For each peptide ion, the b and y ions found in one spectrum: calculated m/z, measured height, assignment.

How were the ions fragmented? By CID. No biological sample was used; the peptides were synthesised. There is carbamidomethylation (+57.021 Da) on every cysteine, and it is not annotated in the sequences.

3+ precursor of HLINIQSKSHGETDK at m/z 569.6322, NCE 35
> [182.10, 1] = y3^2
> [251.15, 21] = b2
> [262.14, 2] = y2
> [275.13, 1] = y5^2
> [296.18, 1] = b5^2
> [343.66, 2] = y6^2
> [360.21, 1] = b6^2
> [363.19, 6] = y3
> [364.23, 4] = b3
> [387.17, 4] = y7^2
> [451.22, 4] = y8^2
> [467.78, 1] = b8^2
> [478.28, 8] = b4
> [492.23, 2] = y4
> [494.74, 6] = y9^2
> [511.29, 5] = b9^2
> [549.25, 13] = y5
> [579.82, 2] = b10^2
> [591.36, 6] = b5
> [608.33, 3] = b11^2
> [615.31, 4] = y11^2
> [672.33, 18] = y12^2
> [672.85, 18] = b12^2
> [686.31, 8] = y6
> [719.42, 13] = b6
> [723.38, 5] = b13^2
> [728.87, 100] = y13^2
> [773.34, 17] = y7
> [780.89, 36] = b14^2
> [785.42, 40] = y14^2
> [806.45, 4] = b7
> [901.44, 3] = y8
> [934.55, 4] = b8
> [988.47, 7] = y9
> [1021.58, 1] = b9
> [1116.53, 2] = y10
> [1158.64, 1] = b10
> [1215.66, 1] = b11
> [1229.61, 1] = y11
> [1343.66, 1] = y12
> [1445.75, 1] = b13

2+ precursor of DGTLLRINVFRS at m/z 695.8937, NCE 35
> [262.15, 1] = y2
> [274.10, 1] = b3
> [328.69, 1] = b6^2
> [368.21, 1] = y6^2
> [385.23, 1] = b7^2
> [387.19, 1] = b4
> [409.22, 1] = y3
> [442.25, 1] = b8^2
> [446.26, 1] = y7^2
> [491.79, 1] = b9^2
> [500.27, 1] = b5
> [502.80, 1] = y8^2
> [508.29, 1] = y4
> [559.35, 1] = y9^2
> [565.32, 1] = b10^2
> [609.87, 1] = y10^2
> [622.33, 2] = y5
> [638.38, 100] = y11^2
> [643.37, 6] = b11^2
> [656.37, 2] = b6
> [735.41, 4] = y6
> [769.46, 1] = b7
> [883.50, 1] = b8
> [891.52, 1] = y7
> [982.57, 3] = b9
> [1004.60, 1] = y8
> [1129.64, 2] = b10
> [1218.73, 1] = y10

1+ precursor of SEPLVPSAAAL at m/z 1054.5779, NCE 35
> [314.13, 1] = b3
> [345.21, 1] = y4
> [427.22, 1] = b4
> [432.25, 1] = y5
> [526.29, 8] = b5
> [529.30, 100] = y6
> [623.34, 1] = b6
> [628.37, 9] = y7
> [710.37, 1] = b7
> [741.45, 1] = y8
> [781.41, 15] = b8
> [838.50, 52] = y9
> [852.45, 29] = b9
> [923.48, 39] = b10
> [967.55, 1] = y10

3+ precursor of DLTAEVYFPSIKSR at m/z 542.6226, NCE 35
> [175.12, 1] = y1
> [195.63, 1] = y3^2
> [229.12, 9] = b2
> [252.17, 1] = y4^2
> [262.15, 1] = y2
> [295.68, 1] = y5^2
> [330.17, 6] = b3
> [344.21, 8] = y6^2
> [390.25, 1] = y3
> [401.20, 2] = b4
> [417.75, 6] = y7^2
> [499.28, 15] = y8^2
> [503.33, 1] = y4
> [530.25, 10] = b5
> [548.81, 8] = y9^2
> [590.36, 1] = y5
> [613.33, 20] = y10^2
> [629.31, 4] = b6
> [648.85, 36] = y11^2
> [682.86, 1] = b12^2
> [687.41, 4] = y6
> [699.37, 100] = y12^2
> [792.38, 1] = b7
> [834.48, 1] = y7
> [939.45, 1] = b8
> [997.55, 1] = y8
> [1036.50, 1] = b9
> [1096.61, 1] = y9
> [1236.61, 1] = b11